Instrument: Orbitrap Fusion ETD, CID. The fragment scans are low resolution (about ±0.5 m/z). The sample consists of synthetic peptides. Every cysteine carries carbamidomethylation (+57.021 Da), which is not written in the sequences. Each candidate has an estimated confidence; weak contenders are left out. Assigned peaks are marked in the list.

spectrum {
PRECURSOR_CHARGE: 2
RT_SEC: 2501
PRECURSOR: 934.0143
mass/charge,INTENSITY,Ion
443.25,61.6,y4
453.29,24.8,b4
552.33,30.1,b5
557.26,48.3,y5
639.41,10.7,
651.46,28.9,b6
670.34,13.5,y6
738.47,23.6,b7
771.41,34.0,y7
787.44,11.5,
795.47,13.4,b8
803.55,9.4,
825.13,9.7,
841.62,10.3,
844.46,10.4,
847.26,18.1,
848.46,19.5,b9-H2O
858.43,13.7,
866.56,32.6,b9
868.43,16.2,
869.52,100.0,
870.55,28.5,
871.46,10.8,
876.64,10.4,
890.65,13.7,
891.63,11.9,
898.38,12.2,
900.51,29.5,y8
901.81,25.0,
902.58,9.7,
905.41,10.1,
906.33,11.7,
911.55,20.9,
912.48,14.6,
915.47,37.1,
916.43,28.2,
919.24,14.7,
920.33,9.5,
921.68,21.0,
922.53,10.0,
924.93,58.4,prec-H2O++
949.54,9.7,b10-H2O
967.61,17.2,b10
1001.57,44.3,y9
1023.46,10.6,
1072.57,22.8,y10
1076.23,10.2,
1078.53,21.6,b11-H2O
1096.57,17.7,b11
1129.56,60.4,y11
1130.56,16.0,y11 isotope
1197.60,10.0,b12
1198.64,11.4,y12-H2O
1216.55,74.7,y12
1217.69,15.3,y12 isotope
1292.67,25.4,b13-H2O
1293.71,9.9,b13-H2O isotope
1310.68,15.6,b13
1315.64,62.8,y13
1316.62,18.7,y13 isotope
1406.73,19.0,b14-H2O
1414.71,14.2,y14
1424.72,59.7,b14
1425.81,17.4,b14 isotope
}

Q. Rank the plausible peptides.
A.
  PLELVVSGATETLNPAQK - 99%

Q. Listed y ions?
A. y4, y5, y6, y7, y8, y9, y10, y11, y12, y13 and y14.

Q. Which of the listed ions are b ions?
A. b4, b5, b6, b7, b8, b9, b10, b11, b12, b13 and b14.

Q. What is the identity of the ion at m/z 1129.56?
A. What appears at m/z 1129.56 is y11, namely the last 11 residues (GATETLNPAQK), charge 1+.